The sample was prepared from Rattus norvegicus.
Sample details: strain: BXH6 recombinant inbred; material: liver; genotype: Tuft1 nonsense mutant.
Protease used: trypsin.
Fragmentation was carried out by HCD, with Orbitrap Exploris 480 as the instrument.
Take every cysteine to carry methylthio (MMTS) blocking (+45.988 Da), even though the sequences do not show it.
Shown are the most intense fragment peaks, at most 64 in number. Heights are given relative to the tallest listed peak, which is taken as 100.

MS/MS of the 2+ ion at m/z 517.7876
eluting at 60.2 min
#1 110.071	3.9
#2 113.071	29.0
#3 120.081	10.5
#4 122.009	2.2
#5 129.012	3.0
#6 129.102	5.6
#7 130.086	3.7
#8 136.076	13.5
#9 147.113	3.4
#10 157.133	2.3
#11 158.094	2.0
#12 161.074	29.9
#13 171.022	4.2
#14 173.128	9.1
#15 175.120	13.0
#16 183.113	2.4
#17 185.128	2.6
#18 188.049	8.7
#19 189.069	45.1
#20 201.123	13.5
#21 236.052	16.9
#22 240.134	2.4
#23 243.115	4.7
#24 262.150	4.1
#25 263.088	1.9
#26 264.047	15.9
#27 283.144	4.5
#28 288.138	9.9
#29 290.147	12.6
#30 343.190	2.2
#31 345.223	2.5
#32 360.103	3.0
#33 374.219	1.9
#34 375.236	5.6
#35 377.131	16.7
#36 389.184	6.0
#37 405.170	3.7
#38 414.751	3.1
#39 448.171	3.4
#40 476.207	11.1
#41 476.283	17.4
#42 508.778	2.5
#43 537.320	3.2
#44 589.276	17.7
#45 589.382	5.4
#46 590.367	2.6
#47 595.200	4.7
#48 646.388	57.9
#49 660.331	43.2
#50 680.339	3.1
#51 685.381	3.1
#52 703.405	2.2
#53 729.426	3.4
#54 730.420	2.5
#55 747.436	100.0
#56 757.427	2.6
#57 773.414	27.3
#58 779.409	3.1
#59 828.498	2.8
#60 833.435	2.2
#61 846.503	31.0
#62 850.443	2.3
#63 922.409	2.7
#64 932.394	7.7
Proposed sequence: GMVTGLTLSR [99%]
PTMs: none | Monoisotopic mass: 1033.5590 Da | Explained intensity: 62% | Bond coverage: 7 of 9 | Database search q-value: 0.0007 | Source protein: FGGY carbohydrate kinase domain-containing protein (Fggy, F1LSP9) | Species: Rattus norvegicus | Observed mass: 1033.561 Da | Residues whose order the peaks leave open: G1-M2, G5-L6
Annotated peaks: y1-NH3 158.094 | a2 161.074 | int VT-CO 173.128 | y1 175.120 | int VT-H2O 183.113 | b2 189.069 | int VT 201.123 | y2 262.150 | b3 288.138 | y7²⁺ 374.219 | y3 375.236 | b4 389.184 | y8-H2O²⁺ 414.751 | y4 476.283 | precursor-H2O²⁺ 508.778 | y6 646.388 | b7 660.331 | y7-H2O 729.426 | y7 747.436 | b8 773.414 | y8-H2O 828.498 | y8 846.503
Another precursor seems to contribute: NCLALADDR (2+, m/z 518.73): b2 264.047 | y2 290.147 | b3 377.131 | y3 405.170 | b4 448.171 | y4 476.207 | y8 922.409